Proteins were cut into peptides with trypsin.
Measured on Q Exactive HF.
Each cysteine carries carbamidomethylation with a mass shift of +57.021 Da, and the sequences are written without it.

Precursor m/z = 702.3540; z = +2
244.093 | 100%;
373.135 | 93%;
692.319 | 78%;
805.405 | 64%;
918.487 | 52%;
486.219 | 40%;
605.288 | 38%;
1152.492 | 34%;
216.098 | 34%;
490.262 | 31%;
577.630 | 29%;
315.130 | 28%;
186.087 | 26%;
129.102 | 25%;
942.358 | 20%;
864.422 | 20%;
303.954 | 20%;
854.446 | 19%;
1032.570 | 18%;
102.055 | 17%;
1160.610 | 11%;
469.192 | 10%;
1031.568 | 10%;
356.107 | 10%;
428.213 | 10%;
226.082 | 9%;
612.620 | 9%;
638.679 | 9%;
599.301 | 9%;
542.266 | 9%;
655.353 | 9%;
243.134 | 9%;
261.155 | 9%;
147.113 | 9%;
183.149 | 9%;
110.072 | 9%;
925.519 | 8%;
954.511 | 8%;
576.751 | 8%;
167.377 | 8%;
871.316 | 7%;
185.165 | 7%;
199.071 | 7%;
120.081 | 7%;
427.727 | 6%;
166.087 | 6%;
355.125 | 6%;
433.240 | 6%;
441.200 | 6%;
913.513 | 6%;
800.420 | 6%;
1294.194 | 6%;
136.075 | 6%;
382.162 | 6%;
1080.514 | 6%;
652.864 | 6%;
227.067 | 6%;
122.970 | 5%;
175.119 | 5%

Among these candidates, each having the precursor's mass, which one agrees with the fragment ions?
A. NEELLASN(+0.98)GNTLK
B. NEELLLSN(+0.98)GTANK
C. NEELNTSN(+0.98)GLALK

Result: B, NEELLLSN(+0.98)GTANK. Matching b and y ions: 9 for A, 14 for B and 7 for C.

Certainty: very strong, 99%
Annotated peaks:
102.055	Imm-E
129.102	y1-H2O
147.113	y1
186.087	int AN
216.098	a2
226.082	b2-H2O
227.067	b2-NH3
243.134	int EL
244.093	b2
261.155	y2
355.125	b3-H2O
356.107	b3-NH3
373.135	b3
433.240	y4
469.192	b4-NH3
486.219	b4
490.262	y5
599.301	b5
605.288	y6
692.319	y7
805.405	y8
918.487	y9
1031.568	y10
1160.610	y11